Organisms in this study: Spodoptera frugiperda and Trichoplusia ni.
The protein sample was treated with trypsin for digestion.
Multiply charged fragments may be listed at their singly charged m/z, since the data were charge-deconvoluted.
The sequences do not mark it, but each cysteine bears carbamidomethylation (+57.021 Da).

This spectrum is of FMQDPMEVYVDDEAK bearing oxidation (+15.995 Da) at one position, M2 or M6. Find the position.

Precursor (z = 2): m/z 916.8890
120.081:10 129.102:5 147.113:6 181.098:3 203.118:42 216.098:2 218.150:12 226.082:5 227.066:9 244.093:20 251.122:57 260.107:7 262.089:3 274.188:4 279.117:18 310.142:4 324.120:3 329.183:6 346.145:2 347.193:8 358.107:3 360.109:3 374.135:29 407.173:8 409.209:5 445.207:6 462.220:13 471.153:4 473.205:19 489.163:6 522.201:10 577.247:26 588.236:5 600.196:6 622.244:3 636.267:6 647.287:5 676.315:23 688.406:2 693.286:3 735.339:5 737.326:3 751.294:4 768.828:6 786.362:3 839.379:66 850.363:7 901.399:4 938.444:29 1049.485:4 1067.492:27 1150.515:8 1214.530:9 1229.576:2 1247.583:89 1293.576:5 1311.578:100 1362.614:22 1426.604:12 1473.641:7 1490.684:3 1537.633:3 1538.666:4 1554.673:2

The modification sits at M6, so the peptide is FMQDPM[+15.9949]EVYVDDEAK. The ions b2 at 279.117, y11 at 1311.578 and y12 at 1426.604 fit M6 and not M2.

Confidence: 99%
Annotated peaks: imm. F at 120.081, y1-H2O at 129.102, y1 at 147.113, int QD-CO at 216.098, y2 at 218.150, int QD at 244.093, a2 at 251.122, int MQ at 260.107, b2 at 279.117, y3-H2O at 329.183, y3 at 347.193, int PM[+15.9949]E at 374.135, b3 at 407.173, y4 at 462.220, int PM[+15.9949]EV at 473.205, int DPM[+15.9949]E at 489.163, b4 at 522.201, y5 at 577.247, int PM[+15.9949]EVY at 636.267, y11-H2O(2+) at 647.287, y6 at 676.315, int PM[+15.9949]EVYV at 735.339, y13-H2O(2+) at 768.828, y7 at 839.379, y8 at 938.444, y9-H2O at 1049.485, y9 at 1067.492, y10 at 1214.530, y11-CH4SO at 1247.583, y11-H2O at 1293.576, y11 at 1311.578, y12-CH4SO at 1362.614, y12 at 1426.604, y13-NH3 at 1537.633, y13 at 1554.673